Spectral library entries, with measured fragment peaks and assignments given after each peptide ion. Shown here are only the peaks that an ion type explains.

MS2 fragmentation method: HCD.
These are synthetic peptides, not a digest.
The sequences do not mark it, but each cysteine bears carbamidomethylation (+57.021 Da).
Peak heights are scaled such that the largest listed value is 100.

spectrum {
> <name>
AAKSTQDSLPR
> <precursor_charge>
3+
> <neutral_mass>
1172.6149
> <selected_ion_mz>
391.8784
115.087 25 "a(2)" / 143.082 21 "b(2)" / 175.119 22 "y(1)" / 200.139 9 "int(AK)" / 216.134 6 "int(KS)" / 255.145 16 "y(2)-NH3" / 271.178 5 "b(3)" / 272.172 100 "y(2)"
294.160 4 "b(6)++" / 349.184 5 "y(6)-H2O++" / 351.673 5 "b(7)++" / 358.208 5 "b(4)" / 385.255 34 "y(3)" / 441.247 10 "b(5)-H2O" / 459.256 11 "b(5)" / 472.288 76 "y(4)"
507.275 5 "y(9)-H2O++" / 507.766 12 "y(9)-NH3++" / 516.277 31 "y(9)++" / 543.280 12 "y(10)-NH3++" / 569.304 8 "b(6)-H2O" / 587.314 78 "b(6)" / 698.347 7 "y(6)-NH3" / 702.344 6 "b(7)"
772.353 4 "b(8)-NH3" / 886.428 7 "y(8)-NH3" / 903.453 11 "y(8)"
}
Confidence: 0.99

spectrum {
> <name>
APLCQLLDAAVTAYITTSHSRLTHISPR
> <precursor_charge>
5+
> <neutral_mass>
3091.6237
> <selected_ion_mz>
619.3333
110.071 12 "immonium H" / 136.076 47 "immonium Y" / 143.118 12 "int(AV-CO)" / 145.097 16 "int(TA-CO)" / 159.076 6 "int(DA-CO)" / 171.114 8 "int(AV)" / 173.092 15 "int(TA)" / 173.128 7 "int(VT-CO)"
175.119 11 "y(1)" / 183.114 9 "int(VT-H2O)" / 187.072 13 "int(DA)" / 201.123 12 "int(VT)" / 207.113 10 "int(AY-CO)" / 215.138 6 "int(IT)" / 229.118 10 "int(LD)" / 235.108 8 "int(AY)"
258.109 14 "int(DAA)" / 336.153 12 "int(TAY)" / 359.204 6 "y(3)" / 498.268 7 "y(13)+++" / 499.236 9 "int(PLCQ)" / 535.965 6 "y(14)+++" / 570.266 20 "b(5)" / 590.323 11 "y(15)+++"
612.318 9 "int(PLCQL)" / 614.000 7 "y(16)+++" / 645.854 16 "y(11)++" / 655.358 8 "a(6)" / 666.331 6 "b(6)-NH3" / 683.354 37 "b(6)" / 696.380 25 "y(12)++" / 725.400 8 "int(PLCQLL)"
737.896 7 "y(13)-H2O++" / 738.394 11 "y(13)-NH3++" / 746.903 100 "y(13)++" / 794.934 7 "y(14)-NH3++" / 796.440 8 "b(7)" / 803.446 57 "y(14)++" / 876.467 7 "y(15)-NH3++" / 884.977 53 "y(15)++"
911.468 29 "b(8)" / 920.495 31 "y(16)++" / 971.021 35 "y(17)++" / 982.503 11 "b(9)"
}
Confidence: 0.99